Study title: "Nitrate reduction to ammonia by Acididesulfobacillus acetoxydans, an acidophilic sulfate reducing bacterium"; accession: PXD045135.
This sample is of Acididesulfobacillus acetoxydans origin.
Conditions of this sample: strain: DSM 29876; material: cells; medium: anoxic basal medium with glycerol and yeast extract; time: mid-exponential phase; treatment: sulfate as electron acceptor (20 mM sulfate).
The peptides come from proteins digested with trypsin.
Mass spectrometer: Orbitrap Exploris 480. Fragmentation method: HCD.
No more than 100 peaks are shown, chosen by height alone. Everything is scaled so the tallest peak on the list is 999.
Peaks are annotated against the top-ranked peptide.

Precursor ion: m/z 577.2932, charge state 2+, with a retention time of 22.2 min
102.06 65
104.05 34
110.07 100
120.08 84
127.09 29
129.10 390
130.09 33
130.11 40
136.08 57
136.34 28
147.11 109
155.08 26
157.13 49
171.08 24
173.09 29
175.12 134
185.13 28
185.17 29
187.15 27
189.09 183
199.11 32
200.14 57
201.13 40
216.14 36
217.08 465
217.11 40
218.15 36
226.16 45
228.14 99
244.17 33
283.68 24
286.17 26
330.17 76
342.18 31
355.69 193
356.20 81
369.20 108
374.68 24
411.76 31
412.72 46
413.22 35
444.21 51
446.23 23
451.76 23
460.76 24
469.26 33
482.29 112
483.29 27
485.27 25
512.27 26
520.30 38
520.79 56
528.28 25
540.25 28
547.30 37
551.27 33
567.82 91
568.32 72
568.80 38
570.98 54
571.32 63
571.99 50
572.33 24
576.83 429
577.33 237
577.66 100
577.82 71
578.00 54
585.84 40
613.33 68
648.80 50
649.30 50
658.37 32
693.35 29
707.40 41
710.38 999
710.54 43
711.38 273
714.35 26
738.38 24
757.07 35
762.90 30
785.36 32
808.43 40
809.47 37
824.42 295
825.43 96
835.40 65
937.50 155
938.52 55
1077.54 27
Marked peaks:
y6: 710.38
b2: 217.08
y7: 824.42
y6 isotope: 711.38
y6 2+: 355.69
a2: 189.09
y8: 937.50
y1: 175.12
y4: 482.29
y3: 369.20
immonium H: 110.07
int. LN: 228.14
y7 isotope: 825.43
y6 2+ isotope: 356.20
b3: 330.17
y5: 613.33
immonium E: 102.06
int. LN-CO: 200.14
b4: 444.21
y7 2+: 412.72
immonium M: 104.05
y8 2+: 469.26
int. PML: 342.18
y6-NH3: 693.35
y4 isotope: 483.29
Proposed sequence: SELNPMLGHR
Est. probability: 0.99
Precursor mass error: +0.8 ppm
Explained intensity: 51%
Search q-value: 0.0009
Species: Acididesulfobacillus acetoxydans
Residues the ladder does not order: S1-E2, G8-H9